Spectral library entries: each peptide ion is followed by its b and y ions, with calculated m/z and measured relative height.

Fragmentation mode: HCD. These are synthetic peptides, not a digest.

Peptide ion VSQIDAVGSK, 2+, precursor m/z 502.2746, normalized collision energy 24
147.113 597 y1
187.108 512 b2
291.166 302 y3
315.166 279 b3
409.224 562 y8²⁺
452.740 653 y9²⁺
461.272 235 y5
576.299 849 y6
614.314 313 b6
689.383 999 y7
817.441 879 y8
904.473 841 y9

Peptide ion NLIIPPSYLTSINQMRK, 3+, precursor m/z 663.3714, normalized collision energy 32
147.113 12 y1
228.134 148 b2
303.214 4 y2
341.218 167 b3
454.302 8 b4
627.337 11 y10²⁺
670.853 13 y11²⁺
676.356 23 y5
719.380 85 y12²⁺
767.906 999 y13²⁺
789.440 14 y6
824.448 74 y14²⁺
876.472 25 y7
977.520 47 y8
1090.604 17 y9
1253.667 10 y10
1340.699 10 y11
1437.752 42 y12
1534.805 4 y13

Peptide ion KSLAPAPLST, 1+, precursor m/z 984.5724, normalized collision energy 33
120.066 6 y1
207.098 45 y2
216.134 25 b2
320.182 25 y3
329.218 25 b3
400.255 226 b4
417.234 999 y4
488.271 79 y5
497.308 80 b5
568.345 429 b6
585.324 645 y6
656.361 123 y7
665.398 24 b7
778.482 107 b8
865.514 84 b9

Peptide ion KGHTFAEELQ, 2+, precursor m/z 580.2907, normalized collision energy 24
147.076 999 y1
186.124 13 b2
260.160 242 y2
323.183 34 b3
386.193 27 b7²⁺
389.203 16 y3
424.230 32 b4
450.714 208 b8²⁺
507.256 347 b9²⁺
518.246 14 y4
571.299 478 b5
589.283 32 y5
642.336 48 b6
771.378 81 b7
900.421 341 b8
1013.505 604 b9
1031.479 20 y9

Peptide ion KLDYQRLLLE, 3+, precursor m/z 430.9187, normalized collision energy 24
148.060 569 y1
242.186 16 b2
261.145 113 y2
357.213 25 b3
402.722 55 b6²⁺
459.264 217 b7²⁺
515.806 999 b8²⁺
572.348 807 b9²⁺
643.414 18 y5
917.520 12 b7
1030.604 23 b8

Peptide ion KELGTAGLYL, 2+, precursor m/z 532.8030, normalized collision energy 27
132.102 262 y1
258.145 12 b2
295.165 452 y2
329.182 20 b7²⁺
371.229 36 b3
385.724 32 b8²⁺
408.249 6 y3
428.250 14 b4
465.271 8 y4
467.256 22 b9²⁺
529.298 32 b5
536.308 10 y5
600.335 38 b6
637.356 3 y6
657.357 175 b7
694.377 6 y7
770.441 999 b8
807.461 12 y8
933.504 456 b9

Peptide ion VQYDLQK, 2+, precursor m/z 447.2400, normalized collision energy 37
147.113 591 y1
228.134 701 b2
275.171 758 y2
388.255 959 y3
391.198 100 b3
503.282 604 y4
506.225 18 b4
666.346 999 y5
794.404 180 y6

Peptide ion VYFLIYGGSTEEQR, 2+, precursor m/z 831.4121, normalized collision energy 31
175.119 48 y1
263.139 472 b2
303.178 103 y2
410.207 576 b3
432.220 50 y3
513.728 10 y9²⁺
523.292 184 b4
561.263 29 y4
570.270 8 y10²⁺
636.376 39 b5
662.310 38 y5
749.342 56 y6
799.439 4 b6
806.364 170 y7
856.460 3 b7
863.385 641 y8
1026.449 999 y9
1139.533 353 y10
1252.617 117 y11
1399.685 53 y12

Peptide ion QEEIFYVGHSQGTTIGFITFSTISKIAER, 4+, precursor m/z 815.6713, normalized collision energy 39
175.119 837 y1
235.141 104 y6³⁺
258.108 361 b2
375.199 323 y3
387.151 282 b3
488.283 359 y4
502.790 85 y9²⁺
576.325 193 y10²⁺
616.378 242 y5
626.848 193 y11²⁺
683.390 86 y12²⁺
703.410 934 y6
785.435 102 y14²⁺
917.541 470 y8
1004.573 999 y9
1151.642 513 y10
1252.690 813 y11
1569.864 153 y14